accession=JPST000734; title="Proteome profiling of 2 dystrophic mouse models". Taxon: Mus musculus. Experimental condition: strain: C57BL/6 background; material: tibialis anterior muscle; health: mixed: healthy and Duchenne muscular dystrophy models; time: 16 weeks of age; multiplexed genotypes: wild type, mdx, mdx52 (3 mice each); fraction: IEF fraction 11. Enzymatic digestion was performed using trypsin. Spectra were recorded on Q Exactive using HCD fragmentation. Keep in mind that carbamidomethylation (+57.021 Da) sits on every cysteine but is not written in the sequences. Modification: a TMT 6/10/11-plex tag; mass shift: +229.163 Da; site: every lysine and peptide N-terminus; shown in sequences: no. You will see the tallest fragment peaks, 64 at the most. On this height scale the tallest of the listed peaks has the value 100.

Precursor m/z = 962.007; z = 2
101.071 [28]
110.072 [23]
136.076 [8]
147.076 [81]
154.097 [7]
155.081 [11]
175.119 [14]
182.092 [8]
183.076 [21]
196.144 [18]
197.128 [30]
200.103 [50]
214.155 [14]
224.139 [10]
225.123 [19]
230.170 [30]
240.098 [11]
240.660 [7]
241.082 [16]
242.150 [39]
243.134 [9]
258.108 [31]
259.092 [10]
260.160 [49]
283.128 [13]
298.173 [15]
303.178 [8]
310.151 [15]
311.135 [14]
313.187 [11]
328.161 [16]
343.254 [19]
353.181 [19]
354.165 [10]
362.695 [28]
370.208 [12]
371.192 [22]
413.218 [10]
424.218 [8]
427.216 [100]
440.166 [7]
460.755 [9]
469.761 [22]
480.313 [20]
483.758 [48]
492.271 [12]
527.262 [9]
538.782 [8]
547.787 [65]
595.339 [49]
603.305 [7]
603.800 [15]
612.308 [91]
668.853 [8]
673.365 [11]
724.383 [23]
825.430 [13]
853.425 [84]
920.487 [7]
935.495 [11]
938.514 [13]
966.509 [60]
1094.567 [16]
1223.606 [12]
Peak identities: y1 = 147.076; y2 = 260.160; b1 = 343.254; b2 = 480.313; b3 = 595.339; b4 = 724.383; b5 = 853.425; b6 = 966.509; b7 = 1094.567; b7 2+ = 547.787; b8 = 1223.606; b8 2+ = 612.308; b9 2+ = 668.853; y2-H2O = 242.150; y2-NH3 = 243.134; y3-H2O = 370.208; y3-NH3 = 371.192; b7-H2O 2+ = 538.782; b8-H2O 2+ = 603.305; b8-NH3 2+ = 603.800; a5 = 825.430; a6 = 938.514; internal QA = 200.103; internal QE-H2O = 240.098; internal EE-H2O = 241.082; internal QE = 258.108; internal EE = 259.092; internal LQA = 313.187; internal QAQ = 328.161; imm. Q = 101.071; imm. H = 110.072; tag ion = 230.170
Candidates, best first:
  LHDEEIQELQAQIQ, probability 99%
Formula: C80[13C]4H136N21[15N]O29; Matched intensity: 63%; From protein: Vimentin (Vim, P20152); Species: Mus musculus; Precursor neutral mass: 1921.999 Da; Peptide ends: one end was not made by the enzyme; Stretches of unproven order: Q10-Q12